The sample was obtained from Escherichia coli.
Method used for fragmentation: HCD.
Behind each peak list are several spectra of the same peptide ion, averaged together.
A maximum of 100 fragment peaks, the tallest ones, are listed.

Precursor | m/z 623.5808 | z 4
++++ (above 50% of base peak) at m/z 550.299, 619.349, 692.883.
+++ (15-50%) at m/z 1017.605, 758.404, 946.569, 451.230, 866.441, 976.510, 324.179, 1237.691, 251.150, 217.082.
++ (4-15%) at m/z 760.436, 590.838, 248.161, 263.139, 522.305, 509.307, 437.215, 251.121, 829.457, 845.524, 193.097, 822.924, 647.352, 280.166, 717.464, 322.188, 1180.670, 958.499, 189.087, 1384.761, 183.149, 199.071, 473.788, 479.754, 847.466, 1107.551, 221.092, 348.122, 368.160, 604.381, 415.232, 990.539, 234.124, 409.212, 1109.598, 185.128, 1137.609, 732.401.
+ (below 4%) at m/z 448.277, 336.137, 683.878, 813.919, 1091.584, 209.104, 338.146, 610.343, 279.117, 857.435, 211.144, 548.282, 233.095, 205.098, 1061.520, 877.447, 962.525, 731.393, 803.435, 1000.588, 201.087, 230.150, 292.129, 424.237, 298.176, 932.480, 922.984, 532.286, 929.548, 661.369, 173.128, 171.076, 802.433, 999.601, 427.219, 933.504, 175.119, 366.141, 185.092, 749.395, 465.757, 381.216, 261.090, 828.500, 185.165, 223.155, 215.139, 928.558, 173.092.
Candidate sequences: {"IHAEVPLSEMFGYATQLRSLTK": "99%"}
Chemical formula: C112H179N29O33S | Matched intensity: 89%
Assignments:
173.09,int AT
183.15,int PL-CO
189.09,int SE-CO
193.10,int GY-CO
199.07,int SE-H2O
201.09,int AE
205.10,int FG
209.10,int HA
211.14,int PL
215.14,int LT
217.08,int SE
221.09,int GY
223.16,a2
230.15,y2-H2O
233.10,int EM-CO
248.16,y2
251.12,int MF-CO
251.15,b2
261.09,int EM
279.12,int MF
280.17,int PLS-H2O
292.13,int GYA
298.18,int PLS
322.19,b3
324.18,b6 2+
336.14,int MFG
338.15,int HAE
348.12,int SEM
368.16,int FGY
415.23,b8-H2O 2+
424.24,b8 2+
427.22,int PLSE
437.22,int HAEV
448.28,y4
451.23,b4
473.79,y8 2+
479.75,b9-H2O 2+
509.31,y9 2+
522.31,a5
532.29,b5-H2O
550.30,b5
590.84,y10 2+
604.38,y5
610.34,y11-H2O 2+
619.35,y11 2+
647.35,b6
683.88,y12-H2O 2+
692.88,y12 2+
717.46,y6
749.40,y13-H2O 2+
758.40,y13 2+
760.44,b7
813.92,y14-H2O 2+
822.92,y14 2+
828.50,y7-NH3
829.46,b8-H2O
845.52,y7
847.47,b8
857.44,y15-H2O 2+
866.44,y15 2+
922.98,y16 2+
928.56,y8-H2O
929.55,y8-NH3
946.57,y8
958.50,b9-H2O
976.51,b9
999.60,y9-H2O
1000.59,y9-NH3
1017.61,y9
1107.55,b10
1180.67,y10
1237.69,y11
1384.76,y12